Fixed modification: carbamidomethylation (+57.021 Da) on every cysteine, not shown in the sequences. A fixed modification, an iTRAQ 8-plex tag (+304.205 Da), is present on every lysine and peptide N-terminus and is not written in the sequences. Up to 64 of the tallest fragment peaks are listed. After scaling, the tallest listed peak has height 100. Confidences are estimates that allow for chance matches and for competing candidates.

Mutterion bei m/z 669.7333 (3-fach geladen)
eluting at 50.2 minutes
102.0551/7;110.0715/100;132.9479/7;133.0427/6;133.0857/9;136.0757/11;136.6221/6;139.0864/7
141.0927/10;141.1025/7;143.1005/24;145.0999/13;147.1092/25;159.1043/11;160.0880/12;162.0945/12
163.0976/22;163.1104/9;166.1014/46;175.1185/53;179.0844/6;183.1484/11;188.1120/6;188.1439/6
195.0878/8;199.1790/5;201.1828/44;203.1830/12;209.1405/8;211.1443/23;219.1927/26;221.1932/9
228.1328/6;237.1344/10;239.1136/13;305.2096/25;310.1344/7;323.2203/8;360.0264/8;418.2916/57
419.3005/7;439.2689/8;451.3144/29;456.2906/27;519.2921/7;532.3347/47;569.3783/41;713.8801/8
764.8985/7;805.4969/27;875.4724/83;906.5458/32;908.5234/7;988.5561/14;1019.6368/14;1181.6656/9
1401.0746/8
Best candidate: INIDDLITHVLPLAR
Estimated probability: 99%
Calculated monoisotopic mass: 2006.1831 Da
Matched intensity: 57%
Bond coverage: 9 of 14
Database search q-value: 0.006
Protein's organism: Microcystis aeruginosa
Measured neutral mass: 2006.178 Da
Order not fixed by the main ion series: I3-D5, H9-V10, P12-A14
Annotation:
| m/z | ion |
|---|---|
| 110.0715 | imm(H) |
| 175.1185 | y1 |
| 183.1484 | LP-28 internal |
| 209.1405 | HV-28 internal |
| 211.1443 | LP internal |
| 228.1328 | NI internal |
| 237.1344 | HV internal |
| 239.1136 | TH internal |
| 305.2096 | tag ion |
| 418.2916 | b1 |
| 439.2689 | y4-17 |
| 456.2906 | y4 |
| 532.3347 | b2 |
| 569.3783 | y5 |
| 805.4969 | y7 |
| 875.4724 | b5 |
| 906.5458 | y8 |
| 908.5234 | b14-17^2 |
| 988.5561 | b6 |
| 1019.6368 | y9 |

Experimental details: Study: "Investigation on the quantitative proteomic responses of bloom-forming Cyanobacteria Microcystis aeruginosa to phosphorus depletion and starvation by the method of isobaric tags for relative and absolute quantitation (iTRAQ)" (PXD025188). Sample from Microcystis aeruginosa. The sample: strain: FACHB-905; material: cells; medium: BG-11 with varied phosphorus; time: 7 days; mixed conditions: phosphorus 5.4 mg/L (2 replicates), 0.054 mg/L (3 replicates), 0 mg/L (3 replicates); fraction: SCX fraction 9. Peptides were produced with trypsin as the protease. Fragment spectra were generated by HCD and measured on Q Exactive HF.